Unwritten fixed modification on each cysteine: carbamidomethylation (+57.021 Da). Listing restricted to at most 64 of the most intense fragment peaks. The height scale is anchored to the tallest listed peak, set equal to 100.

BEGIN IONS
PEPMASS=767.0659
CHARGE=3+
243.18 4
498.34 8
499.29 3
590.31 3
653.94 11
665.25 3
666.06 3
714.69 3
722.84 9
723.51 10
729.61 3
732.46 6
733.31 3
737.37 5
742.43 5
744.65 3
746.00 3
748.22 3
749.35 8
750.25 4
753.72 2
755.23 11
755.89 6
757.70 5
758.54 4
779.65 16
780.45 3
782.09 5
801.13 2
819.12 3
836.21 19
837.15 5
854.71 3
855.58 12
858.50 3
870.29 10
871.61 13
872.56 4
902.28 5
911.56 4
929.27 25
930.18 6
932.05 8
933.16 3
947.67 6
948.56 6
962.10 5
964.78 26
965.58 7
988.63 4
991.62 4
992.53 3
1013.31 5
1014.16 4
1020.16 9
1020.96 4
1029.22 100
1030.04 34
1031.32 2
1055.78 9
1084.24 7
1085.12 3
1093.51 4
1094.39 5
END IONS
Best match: LEEADALIDSLCLDKDPILR, probability 0.99
Elemental formula: C99H167N25O35S
Calculated mass: 2298.1777 Da
Mass error: -0.8 ppm
Backbone bonds with an ion: 9 of 19
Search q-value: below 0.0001
Observed mass: 2298.176 Da
Residues the ladder does not order: D9-D16, P17-R20
Fragment annotation:
- 498.34: y_4
- 779.65: y_13²⁺
- 836.21: y_14²⁺ +L
- 871.61: y_15²⁺ +A
- 929.27: y_16²⁺ +D
- 964.78: y_17²⁺ +A
- 1029.22: y_18²⁺ +E
- 1093.51: y_19²⁺ +E
- 243.18: b_2 +LE
- 742.43: b_7
- 855.58: b_8 +I
- 1020.16: y_18-H2O²⁺
- 722.84: y_12²⁺ or b_13²⁺
- 499.29: y_4 M+1

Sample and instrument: Sampled organism(s): Magallana gigas. Sample details: material: gill mitochondria; extract: phosphoprotein-enriched mitochondrial proteins. Digested with trypsin. Expect fragment mass errors of up to 0.5 m/z.